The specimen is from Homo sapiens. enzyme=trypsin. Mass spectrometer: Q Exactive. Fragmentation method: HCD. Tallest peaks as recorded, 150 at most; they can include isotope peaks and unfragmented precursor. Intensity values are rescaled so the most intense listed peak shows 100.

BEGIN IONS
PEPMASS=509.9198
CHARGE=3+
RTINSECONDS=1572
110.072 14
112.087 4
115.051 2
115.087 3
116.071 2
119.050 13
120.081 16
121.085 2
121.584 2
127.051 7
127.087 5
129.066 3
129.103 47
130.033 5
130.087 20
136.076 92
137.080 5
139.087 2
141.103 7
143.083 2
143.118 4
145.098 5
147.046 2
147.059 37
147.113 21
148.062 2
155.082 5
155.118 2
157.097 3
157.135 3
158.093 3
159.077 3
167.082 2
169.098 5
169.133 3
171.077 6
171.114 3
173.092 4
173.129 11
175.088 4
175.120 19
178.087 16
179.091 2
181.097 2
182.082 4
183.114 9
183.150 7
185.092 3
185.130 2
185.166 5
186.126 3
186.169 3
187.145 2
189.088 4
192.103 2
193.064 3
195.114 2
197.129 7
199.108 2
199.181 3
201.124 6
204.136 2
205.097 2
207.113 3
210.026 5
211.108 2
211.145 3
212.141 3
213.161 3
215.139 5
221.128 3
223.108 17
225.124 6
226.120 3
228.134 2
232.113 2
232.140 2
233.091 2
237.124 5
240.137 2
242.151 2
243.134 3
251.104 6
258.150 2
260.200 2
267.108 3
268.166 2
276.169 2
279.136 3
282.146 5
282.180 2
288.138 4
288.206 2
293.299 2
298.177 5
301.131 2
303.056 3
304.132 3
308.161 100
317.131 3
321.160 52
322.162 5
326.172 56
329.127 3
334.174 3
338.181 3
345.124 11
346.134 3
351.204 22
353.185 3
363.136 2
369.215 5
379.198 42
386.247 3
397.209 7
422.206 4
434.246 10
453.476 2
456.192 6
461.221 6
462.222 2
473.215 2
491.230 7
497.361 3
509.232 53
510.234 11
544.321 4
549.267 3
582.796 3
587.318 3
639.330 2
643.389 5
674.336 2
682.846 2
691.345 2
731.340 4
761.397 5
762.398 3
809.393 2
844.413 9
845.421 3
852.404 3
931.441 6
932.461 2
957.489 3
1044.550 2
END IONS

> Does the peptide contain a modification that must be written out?
Yes, namely propionamide on C12.

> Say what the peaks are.
112.09 [immonium R-NH3], 129.10 [y1-H2O], 130.09 [y1-NH3], 136.08 [immonium Y], 137.08 [immonium Y M+1], 147.11 [y1], 223.11 [a2], 233.09 [b2-H2O], 251.10 [b2], 304.13 [y2-NH3], 321.16 [y2], 322.16 [y2 M+1], 434.25 [y3], 461.22 [y8++], 549.27 [y4], 582.80 [y10++], 639.33 [y11++], 674.34 [y12-NH3++], 682.85 [y12++], 691.35 [y6]

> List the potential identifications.
  YSISRTEAADLC[Propionamide]K (prob. 0.90)

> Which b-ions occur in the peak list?
b2.

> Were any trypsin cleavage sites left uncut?
1, on the C-terminal side of R5.